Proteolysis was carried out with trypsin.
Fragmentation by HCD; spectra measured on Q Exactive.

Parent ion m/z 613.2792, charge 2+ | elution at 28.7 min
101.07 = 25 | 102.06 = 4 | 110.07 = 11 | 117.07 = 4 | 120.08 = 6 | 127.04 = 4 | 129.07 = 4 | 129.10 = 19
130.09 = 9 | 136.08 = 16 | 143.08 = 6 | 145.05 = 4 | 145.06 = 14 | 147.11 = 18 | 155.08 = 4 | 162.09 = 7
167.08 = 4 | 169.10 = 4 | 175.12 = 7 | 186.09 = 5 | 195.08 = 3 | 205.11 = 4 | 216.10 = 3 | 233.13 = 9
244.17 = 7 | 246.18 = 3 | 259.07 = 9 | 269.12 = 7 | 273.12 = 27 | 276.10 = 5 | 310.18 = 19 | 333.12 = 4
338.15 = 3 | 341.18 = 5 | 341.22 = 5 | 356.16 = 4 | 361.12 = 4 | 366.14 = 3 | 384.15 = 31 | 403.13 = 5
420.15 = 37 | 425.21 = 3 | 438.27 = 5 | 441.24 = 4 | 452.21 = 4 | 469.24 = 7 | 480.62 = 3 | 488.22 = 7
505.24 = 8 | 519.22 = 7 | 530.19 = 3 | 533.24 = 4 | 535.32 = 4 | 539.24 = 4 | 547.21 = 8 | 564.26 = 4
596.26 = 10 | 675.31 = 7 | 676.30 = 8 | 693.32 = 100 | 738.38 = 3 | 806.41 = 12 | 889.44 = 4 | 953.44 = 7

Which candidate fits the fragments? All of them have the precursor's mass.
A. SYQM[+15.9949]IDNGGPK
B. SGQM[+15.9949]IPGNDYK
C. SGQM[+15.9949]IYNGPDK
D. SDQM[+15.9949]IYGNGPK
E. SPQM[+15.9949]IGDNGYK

B, SGQM[+15.9949]IPGNDYK.

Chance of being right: 99%
Peak labels: 101.07 immonium Q, 117.07 a2, 129.10 y1-H2O, 130.09 y1-NH3, 136.08 immonium Y, 145.06 b2, 147.11 y1, 155.08 int PG, 186.09 int GQ, 269.12 int PGN, 273.12 b3, 276.10 int QM[+15.9949], 310.18 y2, 333.12 int GQM[+15.9949], 356.16 b4-CH4SO, 384.15 int PGND, 403.13 b4-NH3, 420.15 b4, 425.21 y3, 469.24 b5-CH4SO, 505.24 a5, 533.24 b5, 539.24 y4, 547.21 int PGNDY, 596.26 y5, 675.31 y6-H2O, 676.30 y6-NH3, 693.32 y6, 806.41 y7, 889.44 y8-CH4SO, 953.44 y8